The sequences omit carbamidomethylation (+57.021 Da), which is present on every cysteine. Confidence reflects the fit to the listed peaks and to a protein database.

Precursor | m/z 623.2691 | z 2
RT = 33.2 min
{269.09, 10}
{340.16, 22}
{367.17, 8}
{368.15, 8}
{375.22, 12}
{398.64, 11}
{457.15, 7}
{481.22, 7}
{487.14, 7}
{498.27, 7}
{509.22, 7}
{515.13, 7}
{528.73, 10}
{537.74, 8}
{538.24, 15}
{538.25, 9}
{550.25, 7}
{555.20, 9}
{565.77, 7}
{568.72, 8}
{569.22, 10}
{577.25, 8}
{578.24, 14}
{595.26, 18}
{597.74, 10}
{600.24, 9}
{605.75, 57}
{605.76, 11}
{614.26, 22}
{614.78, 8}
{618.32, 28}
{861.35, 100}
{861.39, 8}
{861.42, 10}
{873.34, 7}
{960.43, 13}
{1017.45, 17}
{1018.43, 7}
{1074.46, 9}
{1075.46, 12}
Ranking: {"GNGGVY[+79.9663]GWDLK": "99%"}
Formula: C53H77N14O19P | Calculated mass: 1244.5227 Da | Precursor mass error: +0.8 ppm | Cleavages seen: 6 of 10 | Protein: Dolichol-phosphate mannosyltransferase subunit 1 (DPM1, O60762) | Measured neutral mass: 1244.524 Da | Stretches of unproven order: G1-N2, G7-W8, D9-K11
Assigned peaks: 269.09 b4-NH3, 367.17 b5-H2O, 368.15 b5-NH3, 375.22 y3, 457.15 internal GGVY[+79.9663], 487.14 internal Y[+79.9663]GW, 509.22 y8(2+), 528.73 y9-H2O(2+), 537.74 y9(2+), 614.26 parent-H2O(2+), 618.32 y5, 861.35 y6, 960.43 y7, 1017.45 y8, 1074.46 y9

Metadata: Organism of origin: Homo sapiens. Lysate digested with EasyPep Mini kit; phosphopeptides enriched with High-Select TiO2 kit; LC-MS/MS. Conditions of this sample: strain: HEK293T; material: cell lysate; extract: TiO2 phosphopeptide enrichment. Enzyme: trypsin.